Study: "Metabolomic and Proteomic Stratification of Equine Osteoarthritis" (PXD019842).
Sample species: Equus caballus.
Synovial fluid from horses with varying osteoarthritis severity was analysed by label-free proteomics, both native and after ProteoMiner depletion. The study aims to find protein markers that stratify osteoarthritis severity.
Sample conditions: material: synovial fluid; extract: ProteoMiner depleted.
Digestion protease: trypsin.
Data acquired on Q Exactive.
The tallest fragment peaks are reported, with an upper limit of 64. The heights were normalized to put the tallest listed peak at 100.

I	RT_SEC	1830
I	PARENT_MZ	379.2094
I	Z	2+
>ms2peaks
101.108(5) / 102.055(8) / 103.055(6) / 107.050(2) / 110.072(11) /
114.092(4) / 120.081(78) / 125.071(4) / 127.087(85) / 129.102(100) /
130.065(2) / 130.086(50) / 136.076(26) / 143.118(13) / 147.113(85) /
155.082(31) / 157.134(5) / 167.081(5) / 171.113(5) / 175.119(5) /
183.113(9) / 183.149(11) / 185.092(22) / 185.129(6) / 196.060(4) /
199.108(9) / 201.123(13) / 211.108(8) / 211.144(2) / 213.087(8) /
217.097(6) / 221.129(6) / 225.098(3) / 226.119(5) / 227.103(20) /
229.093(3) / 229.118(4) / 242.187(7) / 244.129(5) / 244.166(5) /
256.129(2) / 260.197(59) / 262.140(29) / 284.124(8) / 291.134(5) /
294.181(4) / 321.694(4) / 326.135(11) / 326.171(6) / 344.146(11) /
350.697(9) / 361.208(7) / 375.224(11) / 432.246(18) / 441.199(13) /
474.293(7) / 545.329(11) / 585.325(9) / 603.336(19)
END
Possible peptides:
  GPEVDLK 0.90
Mods: none; Precursor mass error: +3.3 ppm; Share of listed intensity explained: 63%; Backbone bonds with an ion: 6 of 6; Order taken from the database: none
Peaks accounted for: {"Imm-K": 101.108, "Imm-E": 102.055, "a2": 127.087, "y1-18": 129.102, "y1-17": 130.086, "y1": 147.113, "b2": 155.082, "int PE-28": 199.108, "int EV-28": 201.123, "int EV-18": 211.108, "int PE": 227.103, "int EV": 229.118, "y2-18": 242.187, "a3": 256.129, "y2": 260.197, "b3": 284.124, "int EVD-18": 326.135, "int PEV": 326.171, "int EVD": 344.146, "y6^2": 350.697, "y3": 375.224, "int PEVD": 441.199, "y4": 474.293, "y5-18": 585.325, "y5": 603.336}